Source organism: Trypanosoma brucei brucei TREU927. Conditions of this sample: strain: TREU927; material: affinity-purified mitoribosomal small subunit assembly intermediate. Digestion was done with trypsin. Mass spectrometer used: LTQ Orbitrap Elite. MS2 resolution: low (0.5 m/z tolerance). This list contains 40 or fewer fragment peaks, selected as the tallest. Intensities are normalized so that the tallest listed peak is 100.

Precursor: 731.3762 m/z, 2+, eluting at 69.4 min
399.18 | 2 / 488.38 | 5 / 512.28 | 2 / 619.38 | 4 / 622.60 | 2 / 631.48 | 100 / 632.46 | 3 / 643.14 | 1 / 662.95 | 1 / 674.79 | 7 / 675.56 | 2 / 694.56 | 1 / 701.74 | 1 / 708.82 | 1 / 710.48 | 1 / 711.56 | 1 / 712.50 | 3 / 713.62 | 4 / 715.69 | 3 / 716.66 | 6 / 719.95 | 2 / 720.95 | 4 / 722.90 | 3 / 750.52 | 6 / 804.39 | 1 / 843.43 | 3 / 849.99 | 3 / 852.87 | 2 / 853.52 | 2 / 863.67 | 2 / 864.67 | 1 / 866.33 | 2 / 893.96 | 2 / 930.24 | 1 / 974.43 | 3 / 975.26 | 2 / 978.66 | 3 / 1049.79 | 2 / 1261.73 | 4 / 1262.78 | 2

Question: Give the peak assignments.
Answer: 488.38 -> y4; 619.38 -> y5; 750.52 -> y6; 863.67 -> y7; 978.66 -> y8; 1049.79 -> y9; 1261.73 -> y11; 631.48 -> y11^2; 712.50 -> b7; 843.43 -> b8; 974.43 -> b9; 622.60 -> y11-H2O^2; 864.67 -> y7 isotope; 975.26 -> b9 isotope; 1262.78 -> y11 isotope

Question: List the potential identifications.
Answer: ISPDADLMMSLLR
Confidence: high, 99%

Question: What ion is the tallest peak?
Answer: m/z 631.48 is labelled y11^2, which refers to the last 11 residues (PDADLMMSLLR), charge 2+.

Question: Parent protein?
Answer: DRBM domain-containing protein (Tb11.03.0900, Q387M7), residues 911 to 923.